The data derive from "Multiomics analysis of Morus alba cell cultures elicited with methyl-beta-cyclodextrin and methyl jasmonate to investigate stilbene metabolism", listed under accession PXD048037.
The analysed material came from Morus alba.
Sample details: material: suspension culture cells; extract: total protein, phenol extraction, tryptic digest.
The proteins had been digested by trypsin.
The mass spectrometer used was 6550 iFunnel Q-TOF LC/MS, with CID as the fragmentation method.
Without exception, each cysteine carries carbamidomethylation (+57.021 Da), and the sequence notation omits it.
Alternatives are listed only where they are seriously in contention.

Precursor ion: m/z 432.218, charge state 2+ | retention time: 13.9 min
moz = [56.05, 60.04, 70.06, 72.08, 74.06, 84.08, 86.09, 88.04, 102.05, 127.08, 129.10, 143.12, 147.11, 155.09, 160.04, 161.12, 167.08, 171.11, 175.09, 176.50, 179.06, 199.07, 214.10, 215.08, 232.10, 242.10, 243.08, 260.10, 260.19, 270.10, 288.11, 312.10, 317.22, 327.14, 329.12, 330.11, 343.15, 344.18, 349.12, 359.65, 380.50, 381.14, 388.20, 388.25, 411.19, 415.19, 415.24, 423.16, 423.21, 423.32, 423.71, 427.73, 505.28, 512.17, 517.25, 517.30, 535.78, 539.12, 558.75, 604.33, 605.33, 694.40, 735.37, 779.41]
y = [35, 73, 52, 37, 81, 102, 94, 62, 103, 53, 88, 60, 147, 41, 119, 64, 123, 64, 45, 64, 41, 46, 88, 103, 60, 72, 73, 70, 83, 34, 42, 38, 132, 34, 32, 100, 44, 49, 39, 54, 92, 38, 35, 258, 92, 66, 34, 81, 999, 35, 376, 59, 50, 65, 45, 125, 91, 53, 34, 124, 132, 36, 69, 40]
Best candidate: QMSEAGIK
Est. probability: 99%
Chemical formula: C35H62N10O13S
Stretches of unproven order: none
Fragment annotation: 423.21 is p-H2O^2+ | 423.71 is p-NH3^2+ | 388.25 is y4 | 147.11 is y1 | 317.22 is y3 | 517.30 is y5 | 604.33 is y6 | 102.05 is imm E | 84.08 is imm K-NH3 | 330.11 is b3-NH3 | 86.09 is imm L/I | 260.19 is y2 | 243.08 is b2-NH3 | 260.10 is b2 | 735.37 is y7 | 329.12 is b3-H2O